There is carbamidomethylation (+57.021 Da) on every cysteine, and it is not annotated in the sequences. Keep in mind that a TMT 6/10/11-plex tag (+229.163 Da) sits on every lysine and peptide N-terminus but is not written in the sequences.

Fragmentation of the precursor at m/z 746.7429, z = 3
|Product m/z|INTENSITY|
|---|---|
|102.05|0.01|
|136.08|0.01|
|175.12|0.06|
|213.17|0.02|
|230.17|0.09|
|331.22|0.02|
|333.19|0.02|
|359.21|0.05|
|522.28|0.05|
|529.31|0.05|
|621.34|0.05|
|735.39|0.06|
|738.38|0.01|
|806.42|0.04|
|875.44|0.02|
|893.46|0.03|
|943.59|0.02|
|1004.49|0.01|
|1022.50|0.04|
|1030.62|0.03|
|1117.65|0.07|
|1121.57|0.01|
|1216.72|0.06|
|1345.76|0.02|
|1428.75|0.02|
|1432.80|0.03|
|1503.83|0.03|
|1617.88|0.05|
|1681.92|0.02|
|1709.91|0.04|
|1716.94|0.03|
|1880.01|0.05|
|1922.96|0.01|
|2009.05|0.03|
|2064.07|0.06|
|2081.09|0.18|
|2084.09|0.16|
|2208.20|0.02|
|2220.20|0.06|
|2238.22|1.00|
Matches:
* EYVNASEVSSGKPVSAR - firm, 99%
Chemical formula: C91[13C]8H162N24[15N]2O32
Calculated monoisotopic mass: 2237.2058 Da
Error: +0.5 ppm
Explained intensity: 78%
Source protein: Zinc finger protein 185 (ZNF185, O15231)
Position in protein: 580-596
Species: Homo sapiens
Observed mass: 2237.207 Da
Interpreted peaks:
102.05,imm(E)
136.08,imm(Y)
175.12,y1
230.17,whole tag
331.22,a1
333.19,y3
359.21,b1
522.28,b2
529.31,y5
621.34,b3
735.39,b4
806.42,b5
875.44,b6-H2O
893.46,b6
943.59,y7
1004.49,b7-H2O
1022.50,b7
1030.62,y8
1117.65,y9
1121.57,b8
1216.72,y10
1345.76,y11
1432.80,y12
1503.83,y13
1617.88,y14
1681.92,a12
1709.91,b12
1716.94,y15
1880.01,y16
2238.22,precursor

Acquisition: Material from Homo sapiens was analysed. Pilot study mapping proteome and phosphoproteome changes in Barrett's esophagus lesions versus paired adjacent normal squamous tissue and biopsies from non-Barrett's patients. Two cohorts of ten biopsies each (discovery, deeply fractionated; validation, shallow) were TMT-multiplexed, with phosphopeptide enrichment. Digestion protease: trypsin. Tandem mass spectra were obtained on Q Exactive HF-X. Charge deconvolution was applied to those fragments whose charge was readable.